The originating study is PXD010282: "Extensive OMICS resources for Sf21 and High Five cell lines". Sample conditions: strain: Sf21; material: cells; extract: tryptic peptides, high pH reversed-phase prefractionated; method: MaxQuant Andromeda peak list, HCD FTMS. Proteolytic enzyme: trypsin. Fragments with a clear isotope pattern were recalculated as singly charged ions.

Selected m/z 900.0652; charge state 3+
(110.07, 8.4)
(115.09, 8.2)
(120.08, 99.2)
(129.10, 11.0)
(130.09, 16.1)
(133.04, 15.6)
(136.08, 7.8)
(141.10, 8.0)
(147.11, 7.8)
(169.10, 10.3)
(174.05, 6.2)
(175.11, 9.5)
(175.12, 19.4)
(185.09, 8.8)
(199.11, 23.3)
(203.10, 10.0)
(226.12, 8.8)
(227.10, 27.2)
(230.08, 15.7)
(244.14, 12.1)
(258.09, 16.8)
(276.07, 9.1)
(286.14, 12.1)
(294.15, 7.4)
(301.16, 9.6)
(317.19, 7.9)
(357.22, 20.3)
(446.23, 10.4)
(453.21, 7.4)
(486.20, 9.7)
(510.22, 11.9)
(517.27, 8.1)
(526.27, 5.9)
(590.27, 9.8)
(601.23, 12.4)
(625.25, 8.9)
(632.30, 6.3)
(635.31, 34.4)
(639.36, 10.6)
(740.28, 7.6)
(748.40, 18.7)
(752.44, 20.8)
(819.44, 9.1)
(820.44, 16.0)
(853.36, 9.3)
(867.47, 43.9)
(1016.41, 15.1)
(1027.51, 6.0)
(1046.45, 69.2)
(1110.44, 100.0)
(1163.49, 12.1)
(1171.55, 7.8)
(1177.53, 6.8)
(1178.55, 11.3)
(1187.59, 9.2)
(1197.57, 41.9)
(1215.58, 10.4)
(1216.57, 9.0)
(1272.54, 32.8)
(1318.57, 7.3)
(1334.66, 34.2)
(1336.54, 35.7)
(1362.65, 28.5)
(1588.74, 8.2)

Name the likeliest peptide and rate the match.
- GSRPQLLDC(cam)STFPEPC(cam)LDDSEM(ox)K, probability 0.99

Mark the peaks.
immonium F 120.08, y(1)-H2O 129.10, y(1)-NH3 130.09, immonium C(cam) 133.04, y(1) 147.11, int. PE-CO 199.11, int. PQ 226.12, int. PE 227.10, int. SR 244.14, int. PC(cam) 258.09, int. DC(cam) 276.07, y(2) 294.15, b(3) 301.16, int. PC(cam)LD 486.20, y(4) 510.22, b(5) 526.27, int. PC(cam)LDD 601.23, y(5) 625.25, b(6) 639.36, y(6) 740.28, b(7) 752.44, y(7) 853.36, b(8) 867.47, b(9) 1027.51, y(9)-CH4SO 1046.45, y(9) 1110.44, b(11)-H2O 1197.57, b(11) 1215.58, y(11)-CH4SO 1272.54, a(12) 1334.66, y(11) 1336.54, b(12) 1362.65, b(14) 1588.74

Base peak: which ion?
m/z 1110.44 is identified as y(9), representing the last 9 residues (PCLDDSEMK), charge 1+.

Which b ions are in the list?
b3, b5, b6, b7, b8, b9, b11, b12 and b14.

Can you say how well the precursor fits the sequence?
The calculated m/z equals 900.0646; accordingly, the error equals +0.6 ppm.